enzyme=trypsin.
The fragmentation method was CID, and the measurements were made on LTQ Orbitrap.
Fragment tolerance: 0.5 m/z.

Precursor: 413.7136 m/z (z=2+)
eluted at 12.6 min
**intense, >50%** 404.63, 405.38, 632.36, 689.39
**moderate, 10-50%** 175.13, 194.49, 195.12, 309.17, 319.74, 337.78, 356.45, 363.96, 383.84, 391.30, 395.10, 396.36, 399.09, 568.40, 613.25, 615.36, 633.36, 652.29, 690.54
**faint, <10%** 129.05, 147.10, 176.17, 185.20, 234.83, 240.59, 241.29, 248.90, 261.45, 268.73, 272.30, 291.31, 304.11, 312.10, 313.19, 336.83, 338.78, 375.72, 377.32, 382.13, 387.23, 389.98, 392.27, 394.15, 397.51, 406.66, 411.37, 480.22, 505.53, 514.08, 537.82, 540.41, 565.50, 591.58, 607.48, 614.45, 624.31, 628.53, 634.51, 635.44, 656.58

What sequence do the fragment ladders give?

From precursor m/z 413.7136 and charge 2+, the neutral mass comes to 825.413 Da.

y series | from C-terminus | start H2O + H+ (19.018):
y1 175.13: +156.11 = R
y2 304.11: +128.98 = E
y? 632.36: +328.25 = a gap (residues unknown)
y? 689.39: +57.03 = G
MH+ - last y ion: 137.03 = H

Starting from a proton (1.007), the b series reads from the N-terminus:
b2 195.12: +194.11 = maybe G + H, or P + P; order not shown
b3 309.17: +114.05 = N
b? 652.29: +343.12 = a gap (residues unknown)
What is left from the last b ion to MH+ less water: 156.12 = R

b 309.17 plus y 304.11 differs from the neutral mass plus two protons by 214.15 = maybe D + V, or L/I + T; order not shown

What the steps support is HGN[214.15]ER; they leave the rest open.

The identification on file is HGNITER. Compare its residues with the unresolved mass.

Gap 214.15 -> IT (214.132)
Its calculated mass is 825.409 Da, and the precursor gives 825.413.

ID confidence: very high, 99%
Ion assignments:
| m/z | ion |
|---|---|
| 175.13 | y1 |
| 195.12 | b2 |
| 304.11 | y2 |
| 309.17 | b3 |
| 387.23 | y3-H2O |
| 404.63 | precursor-H2O 2+ |
| 615.36 | y5-NH3 |
| 624.31 | a6 |
| 632.36 | y5 |
| 633.36 | y5 iso1 |
| 652.29 | b6 |
| 689.39 | y6 |
| 690.54 | y6 iso1 |